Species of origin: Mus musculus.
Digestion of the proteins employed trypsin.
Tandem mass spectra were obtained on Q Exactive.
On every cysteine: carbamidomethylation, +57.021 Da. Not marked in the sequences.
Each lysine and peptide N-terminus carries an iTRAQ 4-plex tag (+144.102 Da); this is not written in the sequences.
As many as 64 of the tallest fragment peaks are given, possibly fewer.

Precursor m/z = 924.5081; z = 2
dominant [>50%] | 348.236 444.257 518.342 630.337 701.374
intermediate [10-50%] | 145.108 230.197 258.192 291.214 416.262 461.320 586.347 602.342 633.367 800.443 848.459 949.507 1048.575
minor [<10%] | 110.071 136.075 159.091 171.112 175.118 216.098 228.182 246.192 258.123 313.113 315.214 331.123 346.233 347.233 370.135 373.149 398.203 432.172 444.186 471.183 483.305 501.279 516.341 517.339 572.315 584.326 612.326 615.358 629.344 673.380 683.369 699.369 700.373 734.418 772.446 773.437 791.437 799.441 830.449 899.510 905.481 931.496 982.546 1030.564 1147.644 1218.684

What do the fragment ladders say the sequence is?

The precursor's neutral mass is 1847.002 Da, given m/z 924.5081 and charge 2+.

Beginning at water plus a proton (19.018), read the y ions from the C-terminus:
y1 291.214: +272.196 = K(+144.10)
y2 348.236: +57.022 = G
y3 461.320: +113.084 = L/I
y4 518.342: +57.022 = G
y5 633.367: +115.025 = D
y6 734.418: +101.051 = T
y7 791.437: +57.019 = G
y8 848.459: +57.022 = G
y9 949.507: +101.048 = T
y10 1048.575: +99.068 = V
y11 1147.644: +99.069 = V
y12 1218.684: +71.040 = A
Intact peptide (MH+) less the final y ion: 629.32 = residues left unassigned

b series, N-terminal end first, starting from the mass of a proton (1.007):
b1 258.192: +257.185 = L/I with the terminal +144.10
b2 315.214: +57.022 = G
b3 444.257: +129.043 = E
b4 630.337: +186.080 = W
b5 701.374: +71.037 = A
b6 800.443: +99.069 = V
b7 899.510: +99.067 = V

The match is the peptide LGEWAVVTGGTDGIGK. Its calculated mass is 1847.003 Da. Note that the steps do not separate L from I.

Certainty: high
Labelled peaks:
- 291.214: y1
- 348.236: y2
- 461.320: y3
- 518.342: y4
- 633.367: y5
- 734.418: y6
- 791.437: y7
- 848.459: y8
- 949.507: y9
- 1048.575: y10
- 1147.644: y11
- 1218.684: y12
- 258.192: b1
- 315.214: b2
- 444.257: b3
- 630.337: b4
- 701.374: b5
- 800.443: b6
- 899.510: b7
- 615.358: y5-H2O
- 830.449: y8-H2O
- 931.496: y9-H2O
- 1030.564: y10-H2O
- 612.326: b4-H2O
- 683.369: b5-H2O
- 982.546: b8-H2O
- 230.197: a1
- 416.262: a3
- 602.342: a4
- 673.380: a5
- 772.446: a6
- 171.112: internal-AV
- 216.098: internal-TGG
- 258.123: internal-WA
- 331.123: internal-GGTD
- 373.149: internal-GEW
- 444.186: internal-GEWA
- 159.091: W immonium
- 145.108: cleaved tag